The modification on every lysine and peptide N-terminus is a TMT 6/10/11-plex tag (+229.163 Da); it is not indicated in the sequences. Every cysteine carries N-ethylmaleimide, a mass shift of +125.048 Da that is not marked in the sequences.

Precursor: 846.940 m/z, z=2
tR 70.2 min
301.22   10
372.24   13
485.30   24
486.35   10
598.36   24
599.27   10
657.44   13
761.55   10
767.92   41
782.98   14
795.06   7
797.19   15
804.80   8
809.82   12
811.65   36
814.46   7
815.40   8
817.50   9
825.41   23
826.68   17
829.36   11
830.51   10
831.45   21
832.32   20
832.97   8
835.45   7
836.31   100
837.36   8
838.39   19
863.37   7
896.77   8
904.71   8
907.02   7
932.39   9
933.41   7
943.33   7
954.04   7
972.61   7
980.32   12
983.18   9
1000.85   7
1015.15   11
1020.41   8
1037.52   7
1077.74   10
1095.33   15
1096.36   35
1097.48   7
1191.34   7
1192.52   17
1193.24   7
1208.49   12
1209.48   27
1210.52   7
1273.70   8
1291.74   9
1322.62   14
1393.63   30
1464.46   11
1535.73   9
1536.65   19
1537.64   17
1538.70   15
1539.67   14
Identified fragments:
301.22  b_1
372.24  b_2
485.30  b_3
486.35  b_3 13C
598.36  b_4
599.27  b_4 13C
761.55  b_5
831.45  y_5
932.39  y_6
1095.33  y_7
1208.49  y_8
1273.70  b_9-NH3
Top hit: AALIYTCTVCR (confidence 90%)
Chemical formula: C72[13C]4H122N17[15N]O21S2
Explained intensity: 18%
Protein: Zinc finger protein 706 (Znf706, Q9D115)
Protein positions: 35-45
Protein's organism: Mus musculus
Observed mass: 1691.865 Da
Order taken from the database: C7-R11

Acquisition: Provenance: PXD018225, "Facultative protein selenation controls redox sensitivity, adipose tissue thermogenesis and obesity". Species sampled: Mus musculus. The peptides come from proteins digested with trypsin. The instrument in this experiment was LTQ Orbitrap Velos; ions were fragmented by CID. Low-resolution MS/MS; allow 0.5 m/z on fragment masses.